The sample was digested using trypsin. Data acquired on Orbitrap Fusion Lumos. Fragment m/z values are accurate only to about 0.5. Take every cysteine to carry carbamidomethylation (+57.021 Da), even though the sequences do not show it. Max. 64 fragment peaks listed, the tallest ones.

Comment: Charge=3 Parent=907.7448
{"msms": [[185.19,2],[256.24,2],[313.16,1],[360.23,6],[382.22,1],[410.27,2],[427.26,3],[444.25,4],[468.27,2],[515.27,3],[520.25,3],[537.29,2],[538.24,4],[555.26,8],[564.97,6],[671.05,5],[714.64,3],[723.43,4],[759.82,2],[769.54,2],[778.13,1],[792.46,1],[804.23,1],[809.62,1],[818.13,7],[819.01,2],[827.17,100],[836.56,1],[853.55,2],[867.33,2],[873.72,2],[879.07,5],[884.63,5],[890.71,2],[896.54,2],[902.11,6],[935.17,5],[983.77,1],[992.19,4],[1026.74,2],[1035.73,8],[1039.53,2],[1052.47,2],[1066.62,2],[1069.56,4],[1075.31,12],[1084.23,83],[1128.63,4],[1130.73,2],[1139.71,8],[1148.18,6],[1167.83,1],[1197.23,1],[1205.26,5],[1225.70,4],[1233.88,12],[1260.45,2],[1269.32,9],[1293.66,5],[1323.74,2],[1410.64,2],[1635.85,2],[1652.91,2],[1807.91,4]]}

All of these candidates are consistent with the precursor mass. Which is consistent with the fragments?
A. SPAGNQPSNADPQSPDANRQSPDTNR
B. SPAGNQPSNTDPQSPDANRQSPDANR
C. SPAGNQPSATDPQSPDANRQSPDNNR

Option B. Matching b and y ions: 15 for A, 25 for B and 13 for C.

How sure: 99%
Assigned peaks:
m/z 360.23: y3
m/z 410.27: b5-NH3
m/z 427.26: b5
m/z 537.29: b6-H2O
m/z 538.24: b6-NH3
m/z 564.97: y10²⁺
m/z 671.05: y12²⁺
m/z 714.64: y13²⁺
m/z 818.13: y15-H2O²⁺
m/z 827.17: y15²⁺
m/z 879.07: y25³⁺
m/z 884.63: y16²⁺
m/z 902.11: parent-H2O³⁺
m/z 935.17: y17²⁺
m/z 992.19: y18²⁺
m/z 1035.73: y19²⁺
m/z 1039.53: y9-H2O
m/z 1052.47: b11-NH3
m/z 1066.62: b21-H2O²⁺
m/z 1069.56: b11
m/z 1075.31: y20-H2O²⁺ or b21²⁺
m/z 1084.23: y20²⁺
m/z 1128.63: y10
m/z 1148.18: y21²⁺
m/z 1205.26: y22²⁺
m/z 1225.70: y11-H2O
m/z 1233.88: y23²⁺
m/z 1269.32: y24²⁺
m/z 1652.91: y15